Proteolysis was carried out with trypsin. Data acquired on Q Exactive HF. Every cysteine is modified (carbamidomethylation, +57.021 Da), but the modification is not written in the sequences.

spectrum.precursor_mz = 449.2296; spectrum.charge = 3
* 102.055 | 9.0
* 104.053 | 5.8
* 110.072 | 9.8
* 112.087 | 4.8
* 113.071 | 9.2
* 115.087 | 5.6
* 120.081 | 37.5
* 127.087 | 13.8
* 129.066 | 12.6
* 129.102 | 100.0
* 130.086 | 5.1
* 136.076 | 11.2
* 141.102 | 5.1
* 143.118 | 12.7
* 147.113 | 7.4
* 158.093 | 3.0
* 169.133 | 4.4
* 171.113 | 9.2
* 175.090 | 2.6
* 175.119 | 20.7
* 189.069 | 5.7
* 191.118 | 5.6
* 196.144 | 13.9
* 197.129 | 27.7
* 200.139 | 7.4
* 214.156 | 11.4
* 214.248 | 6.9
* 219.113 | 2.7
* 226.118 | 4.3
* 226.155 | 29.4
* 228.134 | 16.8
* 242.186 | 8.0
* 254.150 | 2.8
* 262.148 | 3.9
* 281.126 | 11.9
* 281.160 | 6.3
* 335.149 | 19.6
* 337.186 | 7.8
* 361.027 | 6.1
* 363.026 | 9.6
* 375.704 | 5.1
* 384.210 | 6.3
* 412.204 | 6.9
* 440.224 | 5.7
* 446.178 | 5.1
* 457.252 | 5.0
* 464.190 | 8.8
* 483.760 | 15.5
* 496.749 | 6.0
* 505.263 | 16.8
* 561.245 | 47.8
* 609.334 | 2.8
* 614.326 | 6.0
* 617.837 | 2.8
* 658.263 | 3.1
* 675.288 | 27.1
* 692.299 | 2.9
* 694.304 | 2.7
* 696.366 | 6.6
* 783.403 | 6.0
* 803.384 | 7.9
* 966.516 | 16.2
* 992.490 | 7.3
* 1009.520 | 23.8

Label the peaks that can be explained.
175.119: y1 +R, 335.149: y2 +C, 464.190: y3 +E, 561.245: y4 +P, 281.126: y4^2+, 675.288: y5 +N, 803.384: y6 +K, 158.093: y1-17, 446.178: y3-18, 658.263: y5-17, 281.160: b3-18, 412.204: b4-18, 214.156: a2, 102.055: immonium E, 104.053: immonium M, 112.087: immonium R-17

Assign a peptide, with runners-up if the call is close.
QIGMLKNPECR (very strong)

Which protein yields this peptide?
Golgi apparatus protein 1 (DPMN_176570, A0A9D4EBJ9), residues 263 to 273; number of other genes with the same peptide: 1.

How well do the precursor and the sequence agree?
Calc. m/z 449.2287, error +2.0 ppm.

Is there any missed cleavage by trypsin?
1, on the C-terminal side of K6.

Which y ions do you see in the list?
y1, y2, y3, y4, y5 and y6.